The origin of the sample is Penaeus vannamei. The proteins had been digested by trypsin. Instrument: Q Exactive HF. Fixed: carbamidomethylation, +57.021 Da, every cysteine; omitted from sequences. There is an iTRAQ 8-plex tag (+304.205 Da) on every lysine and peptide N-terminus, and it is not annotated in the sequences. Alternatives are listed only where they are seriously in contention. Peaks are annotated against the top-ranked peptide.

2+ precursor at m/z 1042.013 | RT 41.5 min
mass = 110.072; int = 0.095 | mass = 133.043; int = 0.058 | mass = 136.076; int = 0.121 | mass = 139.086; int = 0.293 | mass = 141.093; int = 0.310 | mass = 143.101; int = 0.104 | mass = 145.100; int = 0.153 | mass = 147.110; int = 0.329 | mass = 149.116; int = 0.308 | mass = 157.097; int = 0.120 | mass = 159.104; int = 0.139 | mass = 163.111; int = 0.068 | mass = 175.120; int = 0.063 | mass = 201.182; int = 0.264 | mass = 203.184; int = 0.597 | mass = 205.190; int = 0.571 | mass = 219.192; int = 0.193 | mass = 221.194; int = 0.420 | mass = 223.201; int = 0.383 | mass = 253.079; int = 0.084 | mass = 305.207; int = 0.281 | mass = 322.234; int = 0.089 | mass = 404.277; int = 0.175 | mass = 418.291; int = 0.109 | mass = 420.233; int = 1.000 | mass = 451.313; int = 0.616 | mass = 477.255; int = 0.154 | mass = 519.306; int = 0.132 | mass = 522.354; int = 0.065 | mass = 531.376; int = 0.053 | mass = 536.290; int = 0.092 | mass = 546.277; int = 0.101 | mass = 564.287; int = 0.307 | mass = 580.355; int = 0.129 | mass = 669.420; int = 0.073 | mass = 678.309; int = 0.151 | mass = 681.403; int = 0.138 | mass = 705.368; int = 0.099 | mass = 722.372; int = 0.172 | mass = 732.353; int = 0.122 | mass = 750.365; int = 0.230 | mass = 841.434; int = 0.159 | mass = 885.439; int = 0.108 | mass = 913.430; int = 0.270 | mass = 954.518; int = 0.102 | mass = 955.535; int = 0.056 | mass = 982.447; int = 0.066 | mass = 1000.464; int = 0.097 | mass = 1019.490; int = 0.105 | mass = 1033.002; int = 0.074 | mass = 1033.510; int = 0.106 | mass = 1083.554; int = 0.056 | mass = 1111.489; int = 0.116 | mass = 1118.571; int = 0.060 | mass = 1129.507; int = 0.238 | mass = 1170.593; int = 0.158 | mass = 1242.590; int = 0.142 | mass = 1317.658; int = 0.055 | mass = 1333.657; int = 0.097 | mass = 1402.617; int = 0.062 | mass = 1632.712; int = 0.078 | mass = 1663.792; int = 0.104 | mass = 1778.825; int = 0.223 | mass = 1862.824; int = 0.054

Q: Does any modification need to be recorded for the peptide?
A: The answer is no.

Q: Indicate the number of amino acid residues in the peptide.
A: 12 residues.

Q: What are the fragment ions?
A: 133.04 immonium C(cam); 136.08 immonium Y; 420.23 b1; 451.31 y1; 477.26 b2; 536.29 a3; 546.28 b3-H2O; 564.29 b3; 580.36 y2; 681.40 y3; 722.37 a4; 732.35 b4-H2O; 750.37 b4; 841.43 y4; 885.44 a5; 913.43 b5; 954.52 y5; 982.45 b6-H2O; 1000.46 b6; 1033.00 precursor-H2O^2; 1033.51 precursor-NH3^2; 1083.55 y6; 1111.49 b7-H2O; 1129.51 b7; 1170.59 y7; 1242.59 b8; 1333.66 y8; 1402.62 b9; 1632.71 b11; 1663.79 y11

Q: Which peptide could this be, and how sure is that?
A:
- DGSWYSELCTEK, probability 99%